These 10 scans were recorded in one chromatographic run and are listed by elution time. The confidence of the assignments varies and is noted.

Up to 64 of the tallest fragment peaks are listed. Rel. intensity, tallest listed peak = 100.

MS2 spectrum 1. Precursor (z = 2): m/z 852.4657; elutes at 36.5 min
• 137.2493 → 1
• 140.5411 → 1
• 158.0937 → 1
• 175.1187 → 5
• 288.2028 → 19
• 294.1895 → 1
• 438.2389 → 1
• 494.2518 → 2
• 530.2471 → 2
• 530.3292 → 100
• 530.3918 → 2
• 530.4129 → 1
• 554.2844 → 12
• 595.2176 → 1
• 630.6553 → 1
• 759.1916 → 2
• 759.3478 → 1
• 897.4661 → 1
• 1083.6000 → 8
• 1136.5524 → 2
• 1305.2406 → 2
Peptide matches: not identified

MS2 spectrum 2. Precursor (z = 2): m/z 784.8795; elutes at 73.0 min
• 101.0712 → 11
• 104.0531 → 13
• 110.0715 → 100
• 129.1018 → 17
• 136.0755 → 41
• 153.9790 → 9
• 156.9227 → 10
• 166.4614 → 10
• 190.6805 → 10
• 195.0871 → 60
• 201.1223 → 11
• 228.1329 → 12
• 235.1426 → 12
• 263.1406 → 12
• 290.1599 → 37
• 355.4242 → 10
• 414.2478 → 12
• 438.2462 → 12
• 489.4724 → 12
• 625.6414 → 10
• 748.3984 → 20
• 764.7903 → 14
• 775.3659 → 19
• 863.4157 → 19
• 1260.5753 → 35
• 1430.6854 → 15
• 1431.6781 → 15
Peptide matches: {"HGISFYDASLGTSGR selected as M+1": "probable"}
Formula: C68H102N20O23
Explained intensity: 67%
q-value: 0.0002
Matched peaks: y8 (748.3984); y9 (863.4157); y12 (1260.5753); y14 (1430.6854); b2 (195.0871); b3-H2O (290.1599); precursor-H2O++ (775.3659); int(IS) (201.1223); immonium H (110.0715); immonium Y (136.0755); y14 M+1 (1431.6781)

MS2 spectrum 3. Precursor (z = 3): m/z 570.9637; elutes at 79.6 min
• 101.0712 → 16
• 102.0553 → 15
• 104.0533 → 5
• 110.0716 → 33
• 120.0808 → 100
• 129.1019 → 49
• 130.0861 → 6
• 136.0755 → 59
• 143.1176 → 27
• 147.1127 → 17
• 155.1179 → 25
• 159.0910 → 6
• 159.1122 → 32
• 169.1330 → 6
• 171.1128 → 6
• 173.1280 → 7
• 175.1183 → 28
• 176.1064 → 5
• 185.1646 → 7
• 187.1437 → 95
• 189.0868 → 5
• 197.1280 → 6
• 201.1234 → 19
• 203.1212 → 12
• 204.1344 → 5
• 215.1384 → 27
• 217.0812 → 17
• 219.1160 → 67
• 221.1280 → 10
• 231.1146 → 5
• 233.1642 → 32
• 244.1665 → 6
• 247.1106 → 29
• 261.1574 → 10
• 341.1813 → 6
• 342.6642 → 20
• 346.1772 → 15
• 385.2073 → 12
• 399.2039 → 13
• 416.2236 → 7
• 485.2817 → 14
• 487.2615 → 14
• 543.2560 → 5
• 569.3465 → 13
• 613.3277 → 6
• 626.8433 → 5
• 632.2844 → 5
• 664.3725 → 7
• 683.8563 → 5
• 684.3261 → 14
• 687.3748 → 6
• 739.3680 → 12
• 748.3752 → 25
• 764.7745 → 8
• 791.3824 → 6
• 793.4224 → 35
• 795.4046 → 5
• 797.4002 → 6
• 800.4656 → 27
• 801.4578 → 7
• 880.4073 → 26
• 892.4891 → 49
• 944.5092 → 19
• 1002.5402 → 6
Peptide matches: {"TLEDLGHGSLSLASGPR selected as M+1": "confident"}
Formula: C72H120N22O26
Explained intensity: 27%
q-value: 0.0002
Matched peaks: y1 (175.1183); y4 (416.2236); y5 (487.2615); y7 (687.3748); y8 (800.4656); y10 (944.5092); y14++ (683.8563); y15++ (748.3752); b2 (215.1384); y15-H2O++ (739.3680); b2-H2O (197.1280); a2 (187.1437); immonium E (102.0553); immonium H (110.0716)

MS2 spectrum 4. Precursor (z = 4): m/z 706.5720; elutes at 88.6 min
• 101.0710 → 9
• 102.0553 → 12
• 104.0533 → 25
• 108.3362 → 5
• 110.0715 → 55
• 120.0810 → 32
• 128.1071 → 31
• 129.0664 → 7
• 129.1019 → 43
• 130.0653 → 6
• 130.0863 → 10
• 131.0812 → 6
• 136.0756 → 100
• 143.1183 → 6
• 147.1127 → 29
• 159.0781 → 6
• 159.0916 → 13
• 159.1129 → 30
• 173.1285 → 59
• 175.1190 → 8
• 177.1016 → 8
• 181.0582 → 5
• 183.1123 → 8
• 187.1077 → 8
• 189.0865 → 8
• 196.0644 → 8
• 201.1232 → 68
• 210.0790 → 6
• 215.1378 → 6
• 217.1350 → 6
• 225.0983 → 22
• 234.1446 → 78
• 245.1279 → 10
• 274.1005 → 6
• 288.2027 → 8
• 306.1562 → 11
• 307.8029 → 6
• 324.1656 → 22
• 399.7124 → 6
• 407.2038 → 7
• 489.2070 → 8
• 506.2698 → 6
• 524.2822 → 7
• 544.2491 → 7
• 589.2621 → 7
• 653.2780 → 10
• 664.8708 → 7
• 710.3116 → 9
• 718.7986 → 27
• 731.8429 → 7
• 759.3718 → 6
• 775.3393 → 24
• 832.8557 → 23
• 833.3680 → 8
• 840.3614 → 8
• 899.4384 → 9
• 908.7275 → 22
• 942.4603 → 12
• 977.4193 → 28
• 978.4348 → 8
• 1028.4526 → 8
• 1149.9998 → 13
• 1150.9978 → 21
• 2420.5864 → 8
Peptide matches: {"VTVSHPFMTSADLMEAQHMC(+57.02)SLDSK selected as M+1": "probable"}
Formula: C118H188N32O40S4
Explained intensity: 67%
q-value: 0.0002
Matched peaks: y1 (147.1127); y2 (234.1446); y7 (840.3614); y8 (977.4193); y8++ (489.2070); y11++ (653.2780); y12++ (718.7986); y13++ (775.3393); y14++ (832.8557); y20++ (1149.9998); b2 (201.1232); b5 (524.2822); b8 (899.4384); b14++ (759.3718); y1-H2O (129.1019); y1-NH3 (130.0863); b2-H2O (183.1123); b5-H2O (506.2698); a2 (173.1285); int(SA-CO) (131.0812); int(SA) (159.0781); int(VS-CO) (159.1129); int(VS) (187.1077); int(TS) (189.0865); int(PF-CO) (217.1350); int(SH) (225.0983); int(PF) (245.1279); int(SAD) (274.1005); int(VSH-H2O) (306.1562); int(VSH) (324.1656); immonium Q (101.0710); immonium E (102.0553); immonium M (104.0533); immonium H (110.0715); immonium F (120.0810)

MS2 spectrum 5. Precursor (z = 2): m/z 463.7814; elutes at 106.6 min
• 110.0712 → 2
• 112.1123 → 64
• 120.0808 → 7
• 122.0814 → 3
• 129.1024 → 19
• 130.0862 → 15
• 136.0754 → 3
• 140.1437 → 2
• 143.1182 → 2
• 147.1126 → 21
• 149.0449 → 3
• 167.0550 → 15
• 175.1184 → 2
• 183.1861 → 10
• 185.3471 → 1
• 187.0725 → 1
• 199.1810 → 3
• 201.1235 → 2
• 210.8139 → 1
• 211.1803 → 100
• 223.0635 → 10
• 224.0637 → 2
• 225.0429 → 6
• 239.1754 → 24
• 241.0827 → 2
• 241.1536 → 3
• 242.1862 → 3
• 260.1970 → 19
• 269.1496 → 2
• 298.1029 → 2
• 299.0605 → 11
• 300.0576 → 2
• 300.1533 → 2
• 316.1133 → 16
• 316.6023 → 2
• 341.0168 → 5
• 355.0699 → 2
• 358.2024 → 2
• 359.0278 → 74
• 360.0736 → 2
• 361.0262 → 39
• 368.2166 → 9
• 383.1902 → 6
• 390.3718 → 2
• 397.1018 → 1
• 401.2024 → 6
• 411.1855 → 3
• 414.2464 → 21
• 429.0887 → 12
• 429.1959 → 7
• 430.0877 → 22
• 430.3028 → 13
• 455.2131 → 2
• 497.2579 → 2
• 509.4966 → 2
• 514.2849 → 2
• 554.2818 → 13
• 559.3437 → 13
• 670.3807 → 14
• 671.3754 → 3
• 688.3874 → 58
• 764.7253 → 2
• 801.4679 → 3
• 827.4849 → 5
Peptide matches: {"(+26.02)-VLEEGLLK": "likely"}
Matched peaks: y1 (147.1126); y2 (260.1970); y4 (430.3028); y5 (559.3437); y6 (688.3874); y7 (801.4679); b2 (239.1754); b3 (368.2166); b4 (497.2579); b5 (554.2818); y1-H2O (129.1024); y1-NH3 (130.0862); y2-H2O (242.1862); y6-H2O (670.3807); a2 (211.1803); int(EG) (187.0725); int(EEG-H2O) (298.1029); int(EGL) (300.1533); int(EEG) (316.1133); int(LEEG) (429.1959)

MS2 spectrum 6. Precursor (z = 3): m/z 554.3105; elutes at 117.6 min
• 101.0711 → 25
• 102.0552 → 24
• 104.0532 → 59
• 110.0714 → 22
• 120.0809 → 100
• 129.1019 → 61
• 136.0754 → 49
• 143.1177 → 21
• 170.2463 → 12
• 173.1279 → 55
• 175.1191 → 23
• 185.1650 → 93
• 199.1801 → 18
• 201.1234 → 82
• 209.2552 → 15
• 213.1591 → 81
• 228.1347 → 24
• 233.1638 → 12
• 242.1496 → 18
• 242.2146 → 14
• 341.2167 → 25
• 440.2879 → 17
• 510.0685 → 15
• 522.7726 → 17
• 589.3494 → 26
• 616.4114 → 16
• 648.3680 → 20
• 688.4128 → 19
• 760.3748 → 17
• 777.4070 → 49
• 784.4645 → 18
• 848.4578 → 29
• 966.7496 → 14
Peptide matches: {"IVVGALQMAEILM(+15.99)QK selected as M+1": "probable"}
Formula: C73H130N18O21S2
Explained intensity: 48%
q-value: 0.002
Matched peaks: y5 (648.3680); y6 (777.4070); y7 (848.4578); b2 (213.1591); b5 (440.2879); y1-H2O (129.1019); a2 (185.1650); int(VGA) (228.1347); int(GAL) (242.1496); int(VGAL) (341.2167); immonium Q (101.0711); immonium E (102.0552); immonium M (104.0532)

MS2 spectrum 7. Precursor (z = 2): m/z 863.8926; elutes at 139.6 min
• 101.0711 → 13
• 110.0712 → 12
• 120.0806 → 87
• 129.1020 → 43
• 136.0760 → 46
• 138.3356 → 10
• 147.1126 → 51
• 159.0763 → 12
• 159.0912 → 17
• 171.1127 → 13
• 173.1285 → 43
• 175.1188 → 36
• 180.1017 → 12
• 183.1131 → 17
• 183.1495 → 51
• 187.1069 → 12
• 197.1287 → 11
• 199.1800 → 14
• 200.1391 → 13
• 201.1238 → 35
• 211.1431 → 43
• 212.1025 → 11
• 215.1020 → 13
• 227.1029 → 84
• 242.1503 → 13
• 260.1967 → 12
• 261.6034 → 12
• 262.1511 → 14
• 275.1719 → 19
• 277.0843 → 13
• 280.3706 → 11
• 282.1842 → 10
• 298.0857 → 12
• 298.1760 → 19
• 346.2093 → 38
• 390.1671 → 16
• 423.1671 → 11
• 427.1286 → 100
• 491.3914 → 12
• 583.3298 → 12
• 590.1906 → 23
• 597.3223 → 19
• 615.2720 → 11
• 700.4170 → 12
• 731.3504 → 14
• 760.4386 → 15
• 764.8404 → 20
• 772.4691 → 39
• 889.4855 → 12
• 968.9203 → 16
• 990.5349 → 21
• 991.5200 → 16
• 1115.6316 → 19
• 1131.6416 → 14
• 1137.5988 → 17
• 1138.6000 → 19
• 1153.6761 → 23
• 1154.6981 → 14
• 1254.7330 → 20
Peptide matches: {"C(+39.99)GPEYFTEC(+57.02)LNLIK": "likely"}
Matched peaks: y1 (147.1126); y2 (260.1967); y6 (760.4386); y7 (889.4855); y8 (990.5349); y9 (1137.5988); b3 (298.0857); b4 (427.1286); b5 (590.1906); y1-H2O (129.1020); int(PEY) (390.1671); immonium F (120.0806); immonium Y (136.0760); y9 M+1 (1138.6000)

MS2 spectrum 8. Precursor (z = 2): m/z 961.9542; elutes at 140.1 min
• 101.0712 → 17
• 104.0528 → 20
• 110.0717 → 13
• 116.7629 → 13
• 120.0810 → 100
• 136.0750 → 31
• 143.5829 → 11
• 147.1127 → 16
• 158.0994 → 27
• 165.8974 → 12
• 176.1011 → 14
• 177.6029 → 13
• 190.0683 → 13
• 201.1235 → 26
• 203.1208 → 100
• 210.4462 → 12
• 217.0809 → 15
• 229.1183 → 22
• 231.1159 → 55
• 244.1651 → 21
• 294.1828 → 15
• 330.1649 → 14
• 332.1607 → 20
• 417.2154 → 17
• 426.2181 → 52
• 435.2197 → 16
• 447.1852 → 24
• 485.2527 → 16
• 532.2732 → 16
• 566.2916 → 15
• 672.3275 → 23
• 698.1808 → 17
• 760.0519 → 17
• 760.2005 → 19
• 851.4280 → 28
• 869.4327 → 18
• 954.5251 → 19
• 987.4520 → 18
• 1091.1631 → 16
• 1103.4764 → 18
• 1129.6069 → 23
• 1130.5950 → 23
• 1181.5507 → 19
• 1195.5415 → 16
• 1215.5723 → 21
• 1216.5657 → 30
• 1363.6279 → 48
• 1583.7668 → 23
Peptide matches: {"MVTDIFLDWESYQFK selected as M+1": "confident"}
Formula: C91H128N18O26S
Explained intensity: 44%
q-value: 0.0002
Matched peaks: y1 (147.1127); y2 (294.1828); y5 (672.3275); y7 (987.4520); y9 (1215.5723); b2 (231.1159); b3 (332.1607); b4 (447.1852); a2 (203.1208); int(TDI) (330.1649); immonium Q (101.0712); immonium M (104.0528); immonium F (120.0810); immonium Y (136.0750); y9 M+1 (1216.5657)

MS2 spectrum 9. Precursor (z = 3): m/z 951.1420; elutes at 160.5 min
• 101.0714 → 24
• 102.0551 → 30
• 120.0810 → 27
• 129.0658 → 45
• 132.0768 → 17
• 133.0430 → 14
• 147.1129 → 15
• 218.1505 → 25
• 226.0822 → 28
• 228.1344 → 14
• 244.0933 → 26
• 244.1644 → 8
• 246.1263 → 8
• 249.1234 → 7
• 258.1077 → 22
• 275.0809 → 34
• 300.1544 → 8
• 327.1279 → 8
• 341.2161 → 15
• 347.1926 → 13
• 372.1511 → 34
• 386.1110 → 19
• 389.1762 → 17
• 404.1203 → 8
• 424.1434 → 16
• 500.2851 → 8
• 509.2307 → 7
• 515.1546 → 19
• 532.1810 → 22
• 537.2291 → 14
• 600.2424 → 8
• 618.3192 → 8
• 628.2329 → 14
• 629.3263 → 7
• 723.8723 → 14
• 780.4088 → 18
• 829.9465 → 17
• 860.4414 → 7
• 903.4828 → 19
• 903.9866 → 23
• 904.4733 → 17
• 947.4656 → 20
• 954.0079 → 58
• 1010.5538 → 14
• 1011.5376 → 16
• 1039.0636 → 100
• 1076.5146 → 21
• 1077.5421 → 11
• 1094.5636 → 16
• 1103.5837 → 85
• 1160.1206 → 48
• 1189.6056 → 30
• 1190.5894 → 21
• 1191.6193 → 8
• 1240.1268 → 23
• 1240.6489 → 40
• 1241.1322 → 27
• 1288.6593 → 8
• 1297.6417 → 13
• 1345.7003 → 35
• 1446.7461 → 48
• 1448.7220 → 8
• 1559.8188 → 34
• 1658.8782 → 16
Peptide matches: {"GAENC(+57.02)LEGLTFVITGVLESIERDEAK selected as M+1": "confident"}
Formula: C122H200N32O44S
Explained intensity: 78%
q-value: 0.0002
Matched peaks: y1 (147.1129); y2 (218.1505); y3 (347.1926); y5 (618.3192); y7 (860.4414); y8 (947.4656); y9 (1076.5146); y10 (1189.6056); y11 (1288.6593); y12 (1345.7003); y13 (1446.7461); y13++ (723.8723); y14 (1559.8188); y14++ (780.4088); y15 (1658.8782); y15++ (829.9465); y16++ (903.4828); y17++ (954.0079); y18++ (1010.5538); y19++ (1039.0636); y20++ (1103.5837); y21++ (1160.1206); y22++ (1240.1268); b2 (129.0658); b3 (258.1077); b4 (372.1511); b5 (532.1810); y20-H2O++ (1094.5636); b5-NH3 (515.1546); b6-NH3 (628.2329); a2 (101.0714); int(EN-H2O) (226.0822); int(EN) (244.0933); int(TF) (249.1234); int(NC(+57.02)) (275.0809); int(LEG) (300.1544); int(ENC(+57.02)-H2O) (386.1110); int(ENC(+57.02)) (404.1203); immonium E (102.0551); immonium F (120.0810); immonium C(cam) (133.0430); y16++ M+1 (903.9866)

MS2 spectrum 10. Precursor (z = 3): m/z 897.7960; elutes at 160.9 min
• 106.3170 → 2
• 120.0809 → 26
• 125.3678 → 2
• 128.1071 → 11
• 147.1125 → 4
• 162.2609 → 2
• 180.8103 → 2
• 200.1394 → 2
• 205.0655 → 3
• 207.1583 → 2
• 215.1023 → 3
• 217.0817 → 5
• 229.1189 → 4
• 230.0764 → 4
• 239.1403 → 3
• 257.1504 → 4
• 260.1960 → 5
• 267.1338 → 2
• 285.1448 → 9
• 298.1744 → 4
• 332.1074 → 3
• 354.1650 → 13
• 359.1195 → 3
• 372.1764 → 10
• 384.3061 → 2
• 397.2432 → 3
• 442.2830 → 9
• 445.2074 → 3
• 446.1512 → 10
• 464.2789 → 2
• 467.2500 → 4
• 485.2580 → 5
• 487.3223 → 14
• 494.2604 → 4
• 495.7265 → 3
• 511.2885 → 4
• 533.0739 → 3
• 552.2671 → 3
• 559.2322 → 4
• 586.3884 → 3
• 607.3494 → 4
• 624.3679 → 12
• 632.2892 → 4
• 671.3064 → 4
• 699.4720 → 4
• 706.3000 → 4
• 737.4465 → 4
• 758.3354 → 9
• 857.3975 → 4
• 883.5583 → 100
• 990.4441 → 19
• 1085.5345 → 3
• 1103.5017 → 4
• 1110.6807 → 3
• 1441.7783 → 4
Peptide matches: {"(+42.01)-LESLM(+15.99)GSVDLFSEDNIPSLVNILK": "probable"}
Formula: C119H195N27O41S
Explained intensity: 84%
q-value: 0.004
Matched peaks: y1 (147.1125); y2 (260.1960); y4 (487.3223); y5 (586.3884); y6 (699.4720); y8 (883.5583); y8++ (442.2830); y10 (1110.6807); y13 (1441.7783); b2 (285.1448); b3 (372.1764); b4 (485.2580); b5 (632.2892); b9 (990.4441); b2-H2O (267.1338); b3-H2O (354.1650); b4-H2O (467.2500); b6-H2O (671.3064); b7-H2O (758.3354); b8-H2O (857.3975); a1 (128.1071); a2 (257.1504); int(M(+15.99)G) (205.0655); int(VD) (215.1023); int(ES) (217.0817); int(DL) (229.1189); int(DN) (230.0764); int(IPS) (298.1744); int(SED) (332.1074); int(EDN) (359.1195); int(PSLV) (397.2432); int(SEDN) (446.1512); int(PSLVN) (511.2885); int(PSLVNI) (624.3679); immonium F (120.0809)

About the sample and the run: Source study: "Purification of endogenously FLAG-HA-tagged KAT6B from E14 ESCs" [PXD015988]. The sample comes from Mus musculus. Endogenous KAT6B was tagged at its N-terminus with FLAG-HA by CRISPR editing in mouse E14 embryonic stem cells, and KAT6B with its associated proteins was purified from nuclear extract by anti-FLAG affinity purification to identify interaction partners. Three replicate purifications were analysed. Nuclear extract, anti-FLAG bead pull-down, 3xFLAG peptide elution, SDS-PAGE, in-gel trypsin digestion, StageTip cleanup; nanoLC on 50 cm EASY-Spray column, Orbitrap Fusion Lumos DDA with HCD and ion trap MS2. Sample conditions: strain: E14 embryonic stem cells; material: nuclear extract; genotype: endogenous N-terminal FLAG-HA-tagged Kat6b; treatment: FLAG affinity purification, bait KAT6B; extract: anti-FLAG pull-down eluate, in-gel trypsin digest. Digest: trypsin. Spectra from Orbitrap Fusion Lumos, fragmentation method HCD.